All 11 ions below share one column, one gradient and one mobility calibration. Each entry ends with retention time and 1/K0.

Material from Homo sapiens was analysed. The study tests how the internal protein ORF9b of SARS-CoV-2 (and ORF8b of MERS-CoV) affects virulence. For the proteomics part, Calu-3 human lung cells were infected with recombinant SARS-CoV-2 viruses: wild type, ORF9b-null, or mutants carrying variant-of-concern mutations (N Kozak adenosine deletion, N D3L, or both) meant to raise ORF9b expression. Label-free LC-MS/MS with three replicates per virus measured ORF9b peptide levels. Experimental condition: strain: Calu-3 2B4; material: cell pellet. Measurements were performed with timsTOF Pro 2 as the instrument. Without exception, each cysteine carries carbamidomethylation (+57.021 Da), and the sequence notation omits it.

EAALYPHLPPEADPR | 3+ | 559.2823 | 33.4 min | 0.861
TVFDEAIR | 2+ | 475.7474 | 29.3 min | 0.821
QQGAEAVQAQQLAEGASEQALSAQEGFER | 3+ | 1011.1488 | 42.7 min | 1.175
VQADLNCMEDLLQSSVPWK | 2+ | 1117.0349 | 52.2 min | 1.259
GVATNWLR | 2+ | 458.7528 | 29.2 min | 0.819
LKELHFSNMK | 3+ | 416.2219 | 18.0 min | 0.785
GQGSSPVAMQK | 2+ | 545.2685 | 12.5 min | 0.847
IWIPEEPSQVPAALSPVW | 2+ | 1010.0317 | 55.9 min | 1.189
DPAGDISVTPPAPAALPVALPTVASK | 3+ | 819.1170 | 50.1 min | 1.134
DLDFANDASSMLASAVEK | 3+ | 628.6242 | 50.3 min | 0.917
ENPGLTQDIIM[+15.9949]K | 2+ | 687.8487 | 30.0 min | 0.956